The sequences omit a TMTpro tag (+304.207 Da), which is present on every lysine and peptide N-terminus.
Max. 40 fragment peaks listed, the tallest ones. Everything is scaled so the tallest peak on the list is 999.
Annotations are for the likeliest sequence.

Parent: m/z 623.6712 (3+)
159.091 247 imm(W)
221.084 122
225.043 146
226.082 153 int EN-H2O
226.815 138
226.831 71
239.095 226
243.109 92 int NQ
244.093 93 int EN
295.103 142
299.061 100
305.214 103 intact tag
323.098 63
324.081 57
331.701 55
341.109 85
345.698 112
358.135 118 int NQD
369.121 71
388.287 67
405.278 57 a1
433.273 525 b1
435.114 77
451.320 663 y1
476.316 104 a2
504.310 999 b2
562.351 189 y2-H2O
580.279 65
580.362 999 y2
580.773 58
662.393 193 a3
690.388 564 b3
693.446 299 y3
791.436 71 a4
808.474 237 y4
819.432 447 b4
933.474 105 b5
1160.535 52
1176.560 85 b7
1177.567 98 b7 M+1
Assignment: QAWENQDIEK [99%]
PTMs: only the fixed ones
Monoisotopic mass: 1867.9925 Da
Explained intensity: 79%
Bond coverage: 9 of 9
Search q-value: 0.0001
Neutral mass: 1867.992 Da
Residues whose order the peaks leave open: none

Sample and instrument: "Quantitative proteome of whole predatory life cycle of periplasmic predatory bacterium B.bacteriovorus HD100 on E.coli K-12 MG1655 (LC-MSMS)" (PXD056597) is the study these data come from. The biological source of the sample is Bdellovibrio bacteriovorus HD100. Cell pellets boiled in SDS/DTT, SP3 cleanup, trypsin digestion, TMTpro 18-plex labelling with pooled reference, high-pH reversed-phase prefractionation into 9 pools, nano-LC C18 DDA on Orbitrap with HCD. Recorded for this sample: strain: HD100 and K-12 MG1655; material: cell pellet; genotype: wild type; medium: Ca/HEPES buffer. Proteolytic enzyme: trypsin. Source instrument: Orbitrap Fusion Lumos.